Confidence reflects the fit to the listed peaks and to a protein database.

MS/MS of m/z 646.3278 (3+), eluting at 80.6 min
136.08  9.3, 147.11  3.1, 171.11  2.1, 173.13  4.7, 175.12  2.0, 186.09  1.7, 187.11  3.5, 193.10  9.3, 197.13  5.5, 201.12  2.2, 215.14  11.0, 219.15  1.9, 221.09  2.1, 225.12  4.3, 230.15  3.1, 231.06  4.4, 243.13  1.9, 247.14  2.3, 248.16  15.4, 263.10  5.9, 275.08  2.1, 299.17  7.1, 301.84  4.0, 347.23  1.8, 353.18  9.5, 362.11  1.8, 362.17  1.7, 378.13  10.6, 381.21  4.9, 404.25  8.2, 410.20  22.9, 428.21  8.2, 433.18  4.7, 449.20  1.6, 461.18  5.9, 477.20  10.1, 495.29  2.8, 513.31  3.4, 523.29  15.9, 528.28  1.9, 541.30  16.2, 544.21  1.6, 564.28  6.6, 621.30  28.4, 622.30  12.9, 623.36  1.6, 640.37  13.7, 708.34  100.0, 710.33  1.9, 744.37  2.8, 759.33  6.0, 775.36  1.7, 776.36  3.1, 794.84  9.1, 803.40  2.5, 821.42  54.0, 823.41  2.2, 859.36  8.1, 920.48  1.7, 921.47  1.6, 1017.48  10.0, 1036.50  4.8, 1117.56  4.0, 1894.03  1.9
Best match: EIQGLVFDDVLSGC[+57.0215]GVTK
Confidence: secure
Mods: carbamidomethylation on C14 | Elemental formula: C84H137N21O29S | Calculated monoisotopic mass: 1935.9612 Da | Precursor error: +0.2 ppm | Explained intensity: 77% | Protein: CFEM domain-containing protein (SMACR_08019, A0A8S8ZT60)
Assignments: y1 147.11, internal GL 171.11, internal LS-28 173.13, internal QG 186.09, internal LS 201.12, a2 215.14, internal VF-28 219.15, b2-18 225.12, y2-18 230.15, internal DD 231.06, b2 243.13, internal VF 247.14, y2 248.16, internal FD 263.10, internal GC[+57.0215]G 275.08, internal IQG 299.17, y3 347.23, b3-18 353.18, internal SGC[+57.0215]G 362.11, internal VFD 362.17, internal FDD 378.13, y4 404.25, b4-18 410.20, b4 428.21, internal VFDD 477.20, a5 513.31, b5-18 523.29, b5 541.30, y5 564.28, y6 621.30, b6 640.37, y7 708.34, y8-18 803.40, y8 821.42, y9 920.48, b9 1017.48

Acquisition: Species sampled: Sordaria macrospora. Experimental condition: strain: R19027 (wild type); genotype: wild type; genome: PRJNA391581; material: mycelium; time: 7 days; medium: BMM liquid medium; method: trypsin digestion, pH 8. The peptides come from proteins digested with trypsin.